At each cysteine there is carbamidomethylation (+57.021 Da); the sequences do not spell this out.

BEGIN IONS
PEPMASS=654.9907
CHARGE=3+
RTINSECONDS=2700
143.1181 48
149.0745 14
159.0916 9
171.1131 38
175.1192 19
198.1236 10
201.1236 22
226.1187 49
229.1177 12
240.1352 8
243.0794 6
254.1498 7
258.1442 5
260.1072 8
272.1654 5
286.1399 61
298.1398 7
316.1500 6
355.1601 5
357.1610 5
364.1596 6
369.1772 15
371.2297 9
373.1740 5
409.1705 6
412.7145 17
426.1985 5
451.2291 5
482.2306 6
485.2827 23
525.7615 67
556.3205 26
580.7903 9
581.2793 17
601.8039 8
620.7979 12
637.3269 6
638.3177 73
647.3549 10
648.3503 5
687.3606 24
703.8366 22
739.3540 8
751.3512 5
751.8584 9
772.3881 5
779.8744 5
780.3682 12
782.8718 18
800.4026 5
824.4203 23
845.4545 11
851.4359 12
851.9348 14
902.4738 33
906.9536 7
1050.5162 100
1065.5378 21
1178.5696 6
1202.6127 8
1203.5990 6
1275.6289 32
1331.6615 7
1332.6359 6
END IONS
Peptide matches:
1. GLDLSAMPQPEHMAPAAAR: 0.99
Mods: none
Formula: C83H135N25O26S2
Theoretical neutral mass: 1961.9452 Da
Matched intensity: 71%
Bonds covered: 13 of 18
Protein match: Oxidoreductase (FRAAL5341, Q0REX8)
Position in protein: 229-247
Stretches of unproven order: G1-L2, P10-E11, P15-A18
Peak identities: 143.12 a2+ | 171.11 b2+ | 175.12 y1+ | 198.12 PQ-CO internal | 201.12 LS internal | 226.12 PQ internal | 229.12 LD internal | 240.14 APA internal | 258.14 a3+ | 286.14 b3+ | 298.14 DLS-H2O internal | 316.15 DLS internal | 355.16 QPE internal | 357.16 MPQ internal | 364.16 PEH internal | 412.71 y8++ | 485.28 y5+ | 525.76 y10++ | 556.32 y6+ | 580.79 y11-H2O++ | 581.28 y11-NH3++ | 638.32 y12++ | 687.36 y7+ | 703.84 y13++ | 739.35 y14++ | 782.87 y15++ | 824.42 y8+ | 1050.52 y10+ | 1178.57 y11+ | 1275.63 y12+

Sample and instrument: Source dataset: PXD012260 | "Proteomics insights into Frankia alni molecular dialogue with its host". Organism: Frankia alni ACN14a. Proteolysis: trypsin. Mass spectrometer: Q Exactive.